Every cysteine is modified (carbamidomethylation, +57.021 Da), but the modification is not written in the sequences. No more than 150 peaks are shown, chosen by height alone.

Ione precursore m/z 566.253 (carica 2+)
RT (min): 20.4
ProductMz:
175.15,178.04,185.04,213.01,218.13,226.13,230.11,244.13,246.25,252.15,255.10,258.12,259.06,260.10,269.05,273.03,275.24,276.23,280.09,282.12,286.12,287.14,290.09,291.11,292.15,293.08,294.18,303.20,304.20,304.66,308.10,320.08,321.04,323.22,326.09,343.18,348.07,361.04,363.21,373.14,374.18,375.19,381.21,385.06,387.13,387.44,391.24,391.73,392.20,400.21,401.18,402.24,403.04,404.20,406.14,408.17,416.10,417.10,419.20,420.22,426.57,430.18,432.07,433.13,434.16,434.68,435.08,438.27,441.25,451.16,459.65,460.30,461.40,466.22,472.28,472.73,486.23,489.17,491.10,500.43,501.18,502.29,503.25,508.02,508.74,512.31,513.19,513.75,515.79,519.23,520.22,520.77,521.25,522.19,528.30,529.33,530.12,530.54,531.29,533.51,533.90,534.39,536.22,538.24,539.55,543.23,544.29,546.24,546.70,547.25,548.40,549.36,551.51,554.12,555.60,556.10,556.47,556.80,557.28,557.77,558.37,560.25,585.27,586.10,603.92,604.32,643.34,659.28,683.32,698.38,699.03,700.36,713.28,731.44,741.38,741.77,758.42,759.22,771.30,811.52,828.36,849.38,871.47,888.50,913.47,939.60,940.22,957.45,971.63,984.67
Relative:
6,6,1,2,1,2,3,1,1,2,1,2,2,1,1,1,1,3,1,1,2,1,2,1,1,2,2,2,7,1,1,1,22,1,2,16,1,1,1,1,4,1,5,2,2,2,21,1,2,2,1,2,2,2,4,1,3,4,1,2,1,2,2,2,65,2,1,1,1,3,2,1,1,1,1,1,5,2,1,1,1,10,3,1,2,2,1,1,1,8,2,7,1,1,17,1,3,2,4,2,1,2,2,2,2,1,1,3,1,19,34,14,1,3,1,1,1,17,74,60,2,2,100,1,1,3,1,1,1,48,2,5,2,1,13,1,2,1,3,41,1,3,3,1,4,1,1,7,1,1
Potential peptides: {"CCLIGHSER": "firm, 99%"}
Modified residues: only the fixed ones
Elemental formula: C44H74N16O15S2
Monoisotopic mass: 1130.4961 Da
Share of listed intensity explained: 56%
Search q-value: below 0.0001
From protein: Triosephosphate isomerase (AB1Y20_020169, A0AB34JWJ5)
Protein's organism: Prymnesium parvum
Neutral mass: 1130.491 Da
Explained peaks: 585.27: y5, 557.28: p-H2O++, 434.16: b3, 698.38: y6, 811.52: y7, 321.04: b2, 391.24: y3, 547.25: b4, 528.30: y4, 741.38: b6, 519.23: a4, 304.20: y2, 957.45: b8, 175.15: y1, 486.23: y8++, 374.18: y3-NH3, 416.10: b3-H2O, 604.32: b5, 293.08: a2, 529.33: y4 13C, 586.10: y5 13C, 375.19: y3-NH3 13C

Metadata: The sample material stems from Prymnesium parvum. The sample: strain: 12B1; material: lyophilized cell pellet; extract: tryptic peptides (urea/SDS lysate). Cleaved with trypsin. How were the spectra acquired? On Orbitrap Fusion, using CID. The fragment scans are low resolution (about ±0.5 m/z).